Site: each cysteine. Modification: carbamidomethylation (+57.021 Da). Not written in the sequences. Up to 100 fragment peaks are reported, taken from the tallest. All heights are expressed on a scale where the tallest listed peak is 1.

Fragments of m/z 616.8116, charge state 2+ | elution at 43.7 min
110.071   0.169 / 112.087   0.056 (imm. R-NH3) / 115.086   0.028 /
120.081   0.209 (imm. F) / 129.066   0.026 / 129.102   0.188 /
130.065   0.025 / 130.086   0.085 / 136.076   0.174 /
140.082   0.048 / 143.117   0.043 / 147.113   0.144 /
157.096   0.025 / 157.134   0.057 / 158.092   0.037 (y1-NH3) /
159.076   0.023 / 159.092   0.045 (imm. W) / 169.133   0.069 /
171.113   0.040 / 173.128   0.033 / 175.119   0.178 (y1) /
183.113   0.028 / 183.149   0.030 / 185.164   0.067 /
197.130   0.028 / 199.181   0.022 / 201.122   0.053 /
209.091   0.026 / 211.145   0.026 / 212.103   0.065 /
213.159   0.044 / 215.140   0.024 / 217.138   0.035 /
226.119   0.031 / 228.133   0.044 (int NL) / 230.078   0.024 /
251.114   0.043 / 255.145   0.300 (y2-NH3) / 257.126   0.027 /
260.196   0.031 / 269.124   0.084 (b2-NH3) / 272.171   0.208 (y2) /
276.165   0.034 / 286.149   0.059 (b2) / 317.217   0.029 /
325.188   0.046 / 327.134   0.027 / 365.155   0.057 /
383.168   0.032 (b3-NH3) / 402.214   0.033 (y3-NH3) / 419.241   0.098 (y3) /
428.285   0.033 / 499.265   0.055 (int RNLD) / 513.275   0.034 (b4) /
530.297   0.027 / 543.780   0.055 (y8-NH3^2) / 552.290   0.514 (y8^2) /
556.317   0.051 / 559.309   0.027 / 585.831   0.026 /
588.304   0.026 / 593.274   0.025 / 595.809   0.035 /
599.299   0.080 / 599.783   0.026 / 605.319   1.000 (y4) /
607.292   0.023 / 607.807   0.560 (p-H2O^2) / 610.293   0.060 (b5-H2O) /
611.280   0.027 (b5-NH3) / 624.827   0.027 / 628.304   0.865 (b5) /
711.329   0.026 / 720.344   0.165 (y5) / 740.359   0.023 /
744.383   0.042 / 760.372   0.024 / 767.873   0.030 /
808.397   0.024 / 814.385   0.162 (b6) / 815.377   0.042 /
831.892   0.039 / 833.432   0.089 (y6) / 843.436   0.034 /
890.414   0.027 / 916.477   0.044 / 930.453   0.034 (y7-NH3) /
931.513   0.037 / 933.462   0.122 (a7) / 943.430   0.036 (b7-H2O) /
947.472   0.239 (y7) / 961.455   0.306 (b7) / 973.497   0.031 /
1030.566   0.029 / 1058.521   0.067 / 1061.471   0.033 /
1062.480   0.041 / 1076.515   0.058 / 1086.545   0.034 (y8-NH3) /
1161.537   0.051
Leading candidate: ERNLDWFPR (high)
Modifications: none
Matched intensity: 65%
Bond coverage: 8 of 8
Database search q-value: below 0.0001
Observed mass: 1231.609 Da

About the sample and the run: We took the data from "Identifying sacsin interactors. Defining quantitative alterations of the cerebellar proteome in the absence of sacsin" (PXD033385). Organisms in this study: Homo sapiens and Mus musculus. Experimental condition: strain: C57BL/6; material: cerebellum; genotype: wild type; extract: whole tissue lysate (8 M urea); method: Orbitrap Exploris 480. The digesting enzyme was trypsin. Ion dissociation was performed by HCD.